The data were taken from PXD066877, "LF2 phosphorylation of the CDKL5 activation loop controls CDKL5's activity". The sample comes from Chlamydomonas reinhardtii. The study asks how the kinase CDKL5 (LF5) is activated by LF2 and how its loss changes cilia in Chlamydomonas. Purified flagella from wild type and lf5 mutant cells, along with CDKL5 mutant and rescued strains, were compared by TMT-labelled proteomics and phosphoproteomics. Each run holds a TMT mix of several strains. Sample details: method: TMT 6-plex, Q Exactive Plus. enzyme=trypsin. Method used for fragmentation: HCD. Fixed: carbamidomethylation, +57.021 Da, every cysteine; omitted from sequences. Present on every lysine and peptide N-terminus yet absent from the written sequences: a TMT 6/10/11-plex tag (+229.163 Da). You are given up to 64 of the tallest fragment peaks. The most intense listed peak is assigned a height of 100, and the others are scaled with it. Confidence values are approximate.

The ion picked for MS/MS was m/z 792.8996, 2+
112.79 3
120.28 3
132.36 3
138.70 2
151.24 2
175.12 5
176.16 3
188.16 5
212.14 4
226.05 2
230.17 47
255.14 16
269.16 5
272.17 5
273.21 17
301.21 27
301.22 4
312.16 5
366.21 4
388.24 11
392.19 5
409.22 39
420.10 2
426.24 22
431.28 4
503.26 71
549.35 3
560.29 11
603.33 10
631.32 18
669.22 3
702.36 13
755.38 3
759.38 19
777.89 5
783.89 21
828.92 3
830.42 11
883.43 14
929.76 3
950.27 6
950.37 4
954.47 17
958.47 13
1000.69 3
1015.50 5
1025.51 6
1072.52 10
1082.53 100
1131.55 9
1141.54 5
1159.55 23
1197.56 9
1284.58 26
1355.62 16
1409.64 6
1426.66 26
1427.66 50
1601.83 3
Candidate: ASDGAAGAQGGSPGPR - confident
Mods: only the fixed ones; Monoisotopic mass: 1583.7855 Da; Error: -0.5 ppm; Explained intensity: 77%; Bond coverage: 14 of 15; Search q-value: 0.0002; Taxon: Chlamydomonas reinhardtii
Identified fragments: y1 = 175.12, y2 = 272.17, y4 = 426.24, y8 = 755.38, y10 = 883.43, y11 = 954.47, y12 = 1025.51, y13 = 1082.53, y14 = 1197.56, y15 = 1284.58, b1 = 301.21, b2 = 388.24, b3 = 503.26, b4 = 560.29, b5 = 631.32, b6 = 702.36, b7 = 759.38, b8 = 830.42, b9 = 958.47, b10 = 1015.50, b11 = 1072.52, b12 = 1159.55, y2-17 = 255.14, y3-17 = 312.16, y4-17 = 409.22, b12-18 = 1141.54, a1 = 273.21, a5 = 603.33, a12 = 1131.55, precursor-18^2 = 783.89, whole tag = 230.17